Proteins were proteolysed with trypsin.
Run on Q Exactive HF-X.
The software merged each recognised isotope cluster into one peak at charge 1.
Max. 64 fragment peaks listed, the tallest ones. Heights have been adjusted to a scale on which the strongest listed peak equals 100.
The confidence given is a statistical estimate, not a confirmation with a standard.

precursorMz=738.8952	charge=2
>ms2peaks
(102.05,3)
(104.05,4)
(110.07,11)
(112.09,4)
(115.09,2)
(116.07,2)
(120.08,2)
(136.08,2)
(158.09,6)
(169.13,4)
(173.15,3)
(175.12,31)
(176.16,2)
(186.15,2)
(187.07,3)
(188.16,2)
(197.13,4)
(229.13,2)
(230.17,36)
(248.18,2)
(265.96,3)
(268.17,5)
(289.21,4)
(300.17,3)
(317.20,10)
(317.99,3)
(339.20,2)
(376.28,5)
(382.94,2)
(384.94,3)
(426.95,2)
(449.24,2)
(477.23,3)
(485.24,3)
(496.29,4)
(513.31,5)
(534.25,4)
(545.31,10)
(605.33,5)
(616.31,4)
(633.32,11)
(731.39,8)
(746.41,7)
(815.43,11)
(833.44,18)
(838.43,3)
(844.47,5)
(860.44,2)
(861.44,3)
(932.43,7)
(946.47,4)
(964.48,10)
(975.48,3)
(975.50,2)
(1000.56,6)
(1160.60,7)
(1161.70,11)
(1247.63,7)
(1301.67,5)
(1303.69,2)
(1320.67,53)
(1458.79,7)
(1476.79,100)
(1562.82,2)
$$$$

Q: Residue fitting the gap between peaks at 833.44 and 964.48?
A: The gap comes to 131.04. The residue that fits is methionine (M), residue mass 131.04.

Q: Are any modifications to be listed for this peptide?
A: Yes. Modification entry: a TMT 6/10/11-plex tag on the N-terminus and carbamidomethylation on C2.

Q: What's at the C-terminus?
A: That is arginine (R).

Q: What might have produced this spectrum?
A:
1. (tmt)-SC(cam)GVISMPVAAR - firm

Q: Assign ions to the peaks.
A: M immonium (104.05), R-NH3 immonium (112.09), y1-NH3 (158.09), y1 (175.12), y2-NH3 (229.13), cleaved tag (230.17), int(PVA) (268.17), a1 (289.21), y3-NH3 (300.17), b1 (317.20), int(PVAA) (339.20), a2 (449.24), b2 (477.23), y5-NH3 (496.29), y5 (513.31), b3 (534.25), a4 (605.33), b4 (633.32), y7 (731.39), b5 (746.41), b6-H2O (815.43), b6 (833.44), y8 (844.47), b7-H2O (946.47), b7 (964.48), y10 (1000.56), b9 (1160.60), parent (1476.79)

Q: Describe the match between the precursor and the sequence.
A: The error is -2.2 ppm relative to the theoretical m/z of 738.8968.

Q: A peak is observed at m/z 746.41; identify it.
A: What appears at m/z 746.41 is b5, namely the first 5 residues (SCGVI), charge 1+.

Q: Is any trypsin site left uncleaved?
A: There are none.

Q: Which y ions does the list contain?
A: y1, y5, y7, y8 and y10.